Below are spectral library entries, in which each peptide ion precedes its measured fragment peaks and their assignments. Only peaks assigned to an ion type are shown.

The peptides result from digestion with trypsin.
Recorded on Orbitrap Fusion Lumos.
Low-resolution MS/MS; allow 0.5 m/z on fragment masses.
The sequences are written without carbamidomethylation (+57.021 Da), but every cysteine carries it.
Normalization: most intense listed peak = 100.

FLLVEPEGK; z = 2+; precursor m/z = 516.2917
129.18   8 <y1-18>; 147.15   9 <y1>; 204.21   12 <y2>; 233.25   100 <a2>; 261.24   55 <b2>; 315.25   3 <y3-18>; 333.20   3 <y3>; 374.29   11 <b3>;
386.28   4 <y7^2>; 412.26   6 <y4-18>; 430.30   74 <y4>; 431.32   4 <y4 M+1>; 541.35   19 <y5-18>; 559.27   25 <y5>; 560.25   3 <y5 M+1>; 658.39   45 <y6>;
771.47   95 <y7>; 772.37   9 <y7 M+1>; 884.52   10 <y8>
Confidence: 99%

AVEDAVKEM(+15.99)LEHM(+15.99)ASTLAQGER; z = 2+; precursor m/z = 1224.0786
171.18   21 <b2>; 175.25   57 <y1>; 361.15   21 <y3>; 387.23   21 <a4>; 415.20   43 <b4>; 458.20   13 <a5>; 468.33   18 <b5-18>; 486.19   100 <b5>;
489.39   28 <y4>; 557.37   14 <a6>; 560.23   45 <y5>; 585.21   49 <b6>; 673.38   16 <y6>; 713.56   13 <b7>; 774.47   31 <y7>; 824.47   14 <b8-18>;
842.48   67 <b8>; 861.47   24 <y8>; 867.84   15 <y15^2>; 932.48   32 <y9>; 989.64   14 <b9>; 1079.55   22 <y10>; 1216.68   28 <y11>
Confidence: 99%

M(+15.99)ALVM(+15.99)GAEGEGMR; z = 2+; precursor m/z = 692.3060
175.27   52 <y1>; 191.15   51 <a2>; 219.10   93 <b2>; 304.20   39 <a3>; 332.18   100 <b3>; 363.21   28 <y3>; 431.32   23 <b4>; 532.24   22 <y5-17>;
549.38   19 <y5>; 560.41   19 <b5-18>; 806.28   49 <y8>; 953.45   31 <y9>; 1052.50   24 <y10>
Confidence: 99%